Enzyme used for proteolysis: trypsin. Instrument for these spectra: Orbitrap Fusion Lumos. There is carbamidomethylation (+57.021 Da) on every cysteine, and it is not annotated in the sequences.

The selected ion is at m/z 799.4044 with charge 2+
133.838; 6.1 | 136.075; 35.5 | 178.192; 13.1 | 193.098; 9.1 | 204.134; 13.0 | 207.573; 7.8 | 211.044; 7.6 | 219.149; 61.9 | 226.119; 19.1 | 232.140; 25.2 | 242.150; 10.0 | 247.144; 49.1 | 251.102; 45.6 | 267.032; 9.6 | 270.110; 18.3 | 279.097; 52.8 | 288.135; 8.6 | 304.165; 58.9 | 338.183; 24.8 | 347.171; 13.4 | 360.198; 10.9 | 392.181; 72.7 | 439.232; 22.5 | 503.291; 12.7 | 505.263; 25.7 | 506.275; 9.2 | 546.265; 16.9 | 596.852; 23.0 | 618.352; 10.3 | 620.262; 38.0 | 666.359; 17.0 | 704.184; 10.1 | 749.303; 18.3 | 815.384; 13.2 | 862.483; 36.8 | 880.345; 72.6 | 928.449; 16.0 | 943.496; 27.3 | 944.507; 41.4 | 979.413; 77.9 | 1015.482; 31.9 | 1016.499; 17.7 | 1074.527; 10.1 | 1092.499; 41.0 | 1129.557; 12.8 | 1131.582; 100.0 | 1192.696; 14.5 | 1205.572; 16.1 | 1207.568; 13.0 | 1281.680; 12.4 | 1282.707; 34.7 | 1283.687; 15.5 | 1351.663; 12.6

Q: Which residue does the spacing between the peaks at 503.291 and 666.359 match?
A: The step is 163.068; tyrosine (Y) has residue mass 163.063 and matches it.

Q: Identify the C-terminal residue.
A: K, lysine.

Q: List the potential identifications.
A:
1. FVGYPGDPVYWLGK [very strong, 99%]

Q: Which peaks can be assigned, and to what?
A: 1131.582 (y10), 219.149 (a2), 304.165 (b3), 247.144 (b2), 862.483 (y7), 136.075 (imm. Y), 270.110 (int PGD), 666.359 (y5), 546.265 (b5-H2O), 204.134 (y2), 503.291 (y4), 1351.663 (y12)
Probably co-isolated: DYLLLVMEGTDDGR, charge 2, m/z 798.88; its peaks: 232.140 (y2), 279.097 (b2), 392.181 (b3), 505.263 (b4), 618.352 (b5), 620.262 (y6), 749.303 (y7), 880.345 (y8), 979.413 (y9), 1092.499 (y10)